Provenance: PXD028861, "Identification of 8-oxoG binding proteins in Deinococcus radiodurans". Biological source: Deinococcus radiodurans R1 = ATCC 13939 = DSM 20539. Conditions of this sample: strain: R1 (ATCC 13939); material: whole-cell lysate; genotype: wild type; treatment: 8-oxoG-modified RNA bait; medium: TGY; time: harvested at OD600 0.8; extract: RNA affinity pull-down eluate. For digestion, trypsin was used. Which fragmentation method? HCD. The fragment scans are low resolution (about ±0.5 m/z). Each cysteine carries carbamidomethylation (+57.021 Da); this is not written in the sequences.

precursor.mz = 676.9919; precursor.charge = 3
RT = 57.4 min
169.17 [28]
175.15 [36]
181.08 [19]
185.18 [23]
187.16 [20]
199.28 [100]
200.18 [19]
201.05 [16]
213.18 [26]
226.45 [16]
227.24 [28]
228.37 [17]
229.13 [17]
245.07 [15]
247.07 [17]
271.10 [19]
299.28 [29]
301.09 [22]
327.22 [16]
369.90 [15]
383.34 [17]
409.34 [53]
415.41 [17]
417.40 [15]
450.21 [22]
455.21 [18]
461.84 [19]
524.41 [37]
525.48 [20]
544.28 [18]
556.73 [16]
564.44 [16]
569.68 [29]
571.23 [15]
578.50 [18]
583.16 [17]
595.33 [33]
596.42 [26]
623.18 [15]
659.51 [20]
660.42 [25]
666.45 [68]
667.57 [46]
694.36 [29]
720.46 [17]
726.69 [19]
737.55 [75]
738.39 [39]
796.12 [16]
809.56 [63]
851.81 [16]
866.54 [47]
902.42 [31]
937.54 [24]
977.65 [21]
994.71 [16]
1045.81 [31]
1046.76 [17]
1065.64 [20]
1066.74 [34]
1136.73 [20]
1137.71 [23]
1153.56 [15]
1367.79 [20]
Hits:
  LLPDSHTEAAQEAAADAYR (0.99)
PTMs: none; Explained intensity: 38%; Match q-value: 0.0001; Residues whose order the peaks leave open: S5-E8, A17-Y18
What each peak is: 175.15 = y1; 409.34 = y3; 524.41 = y4; 595.33 = y5; 666.45 = y6; 737.55 = y7; 866.54 = y8; 994.71 = y9; 1065.64 = y10; 1136.73 = y11; 796.12 = y15++; 569.68 = y16+++; 227.24 = b2; 720.46 = y7-NH3; 199.28 = a2; 738.39 = y7 isotope